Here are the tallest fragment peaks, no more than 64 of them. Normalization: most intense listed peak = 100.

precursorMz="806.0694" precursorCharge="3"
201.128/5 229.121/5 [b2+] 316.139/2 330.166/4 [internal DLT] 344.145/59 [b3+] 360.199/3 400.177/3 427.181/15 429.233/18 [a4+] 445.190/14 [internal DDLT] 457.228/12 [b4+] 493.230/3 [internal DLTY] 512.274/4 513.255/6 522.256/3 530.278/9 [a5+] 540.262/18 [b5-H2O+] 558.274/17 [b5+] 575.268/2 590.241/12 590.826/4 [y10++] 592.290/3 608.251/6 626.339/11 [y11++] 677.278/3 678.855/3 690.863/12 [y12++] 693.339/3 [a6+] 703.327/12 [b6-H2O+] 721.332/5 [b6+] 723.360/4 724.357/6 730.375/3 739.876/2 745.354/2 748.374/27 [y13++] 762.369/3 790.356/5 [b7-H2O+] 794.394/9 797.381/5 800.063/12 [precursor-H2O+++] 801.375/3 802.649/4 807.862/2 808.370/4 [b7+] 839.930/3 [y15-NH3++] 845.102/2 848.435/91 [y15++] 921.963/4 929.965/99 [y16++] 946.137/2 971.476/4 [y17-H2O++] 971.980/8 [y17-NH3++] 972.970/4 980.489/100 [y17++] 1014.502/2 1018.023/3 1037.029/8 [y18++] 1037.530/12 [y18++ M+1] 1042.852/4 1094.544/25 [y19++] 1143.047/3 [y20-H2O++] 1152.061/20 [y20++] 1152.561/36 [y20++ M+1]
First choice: IDDLTYSIDEAGTTIVNTYRR (firm, 99%)
Modified residues: none | Monoisotopic mass: 2415.1918 Da | Explained intensity: 83%

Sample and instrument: The sample under study is from Flavobacterium sp. F52. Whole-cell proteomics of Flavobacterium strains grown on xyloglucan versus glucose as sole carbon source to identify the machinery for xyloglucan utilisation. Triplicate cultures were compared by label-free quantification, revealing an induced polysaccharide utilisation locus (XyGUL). For digestion, trypsin was used. Spectrometer: Orbitrap Fusion.